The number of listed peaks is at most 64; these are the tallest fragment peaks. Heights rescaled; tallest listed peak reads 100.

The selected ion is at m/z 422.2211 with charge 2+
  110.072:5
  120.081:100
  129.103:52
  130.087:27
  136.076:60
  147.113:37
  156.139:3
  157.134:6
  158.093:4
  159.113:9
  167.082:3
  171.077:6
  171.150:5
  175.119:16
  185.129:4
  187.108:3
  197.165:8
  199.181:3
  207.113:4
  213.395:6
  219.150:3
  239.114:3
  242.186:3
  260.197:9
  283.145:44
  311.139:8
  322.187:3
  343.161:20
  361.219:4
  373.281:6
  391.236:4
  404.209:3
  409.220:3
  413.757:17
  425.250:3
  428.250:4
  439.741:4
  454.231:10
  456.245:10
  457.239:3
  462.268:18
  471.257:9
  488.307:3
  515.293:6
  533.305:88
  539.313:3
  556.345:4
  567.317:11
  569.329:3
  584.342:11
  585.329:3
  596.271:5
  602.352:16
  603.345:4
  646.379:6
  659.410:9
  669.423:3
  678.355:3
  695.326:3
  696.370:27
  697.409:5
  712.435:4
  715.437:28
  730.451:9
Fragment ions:
175.119  y(1) +R
361.219  y(3) +SV
462.268  y(4) +T
533.305  y(5) +A
696.370  y(6) +Y
311.139  b(2) +FY
158.093  y(1)-NH3
515.293  y(5)-H2O
678.355  y(6)-H2O
283.145  a(2)
159.113  internal SV-CO
187.108  internal SV
120.081  imm F
136.076  imm Y
Possible peptides:
- FYATSVR (95%)
Modifications: none; Monoisotopic mass: 842.4287 Da; Error: -1.2 ppm; Explained intensity: 48%; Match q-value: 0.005; Protein: Calreticulin (calr3b, A0A0R4IL29); Position in protein: 75-81; Species: Danio rerio; Precursor neutral mass: 842.428 Da; Residues the ladder does not order: S5-V6

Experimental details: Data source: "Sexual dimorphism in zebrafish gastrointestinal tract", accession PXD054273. This sample is of Danio rerio origin. The proteins underwent trypsin digestion. The spectra come from Q Exactive HF, and fragmentation was by HCD.